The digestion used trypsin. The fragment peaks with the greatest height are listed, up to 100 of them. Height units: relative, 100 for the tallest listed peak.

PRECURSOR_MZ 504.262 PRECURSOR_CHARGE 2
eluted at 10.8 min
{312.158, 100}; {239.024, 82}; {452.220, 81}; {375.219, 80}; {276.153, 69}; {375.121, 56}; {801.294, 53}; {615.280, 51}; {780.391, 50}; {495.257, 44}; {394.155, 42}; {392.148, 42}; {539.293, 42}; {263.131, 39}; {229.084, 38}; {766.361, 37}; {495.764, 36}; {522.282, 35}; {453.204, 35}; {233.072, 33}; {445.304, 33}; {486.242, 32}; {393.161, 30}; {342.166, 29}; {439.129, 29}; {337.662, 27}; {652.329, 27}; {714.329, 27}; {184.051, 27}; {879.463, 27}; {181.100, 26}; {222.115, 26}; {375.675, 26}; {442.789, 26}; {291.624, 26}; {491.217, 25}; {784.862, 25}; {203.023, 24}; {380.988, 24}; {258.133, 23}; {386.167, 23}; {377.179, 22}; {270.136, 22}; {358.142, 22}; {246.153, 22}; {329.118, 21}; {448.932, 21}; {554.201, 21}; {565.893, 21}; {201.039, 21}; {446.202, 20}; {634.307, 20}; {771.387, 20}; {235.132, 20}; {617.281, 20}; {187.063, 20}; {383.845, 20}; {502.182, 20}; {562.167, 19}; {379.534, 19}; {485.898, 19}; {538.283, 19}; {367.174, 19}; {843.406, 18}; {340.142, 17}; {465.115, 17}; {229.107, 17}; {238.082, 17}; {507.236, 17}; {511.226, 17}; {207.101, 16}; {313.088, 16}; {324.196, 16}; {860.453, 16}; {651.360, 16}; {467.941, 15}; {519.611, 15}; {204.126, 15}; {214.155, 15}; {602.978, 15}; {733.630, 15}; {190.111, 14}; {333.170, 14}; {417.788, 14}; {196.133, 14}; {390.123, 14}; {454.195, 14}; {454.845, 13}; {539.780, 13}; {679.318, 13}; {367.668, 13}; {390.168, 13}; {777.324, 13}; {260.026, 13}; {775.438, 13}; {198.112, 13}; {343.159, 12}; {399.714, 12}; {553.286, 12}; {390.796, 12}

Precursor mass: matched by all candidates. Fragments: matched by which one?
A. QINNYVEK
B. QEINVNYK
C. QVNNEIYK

Best fit: A
Matched b and y ions by option: 6 for A, 1 for B and 2 for C.

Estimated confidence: near certain, 99%
Marked peaks:
* 214.155 = a2
* 276.153 = y2
* 375.219 = y3
* 452.220 = b4-18
* 453.204 = b4-17
* 495.257 = parent-18(2+)
* 538.283 = y4
* 615.280 = b5-18
* 634.307 = y5-18
* 652.329 = y5
* 766.361 = y6
* 843.406 = b7-18
* 879.463 = y7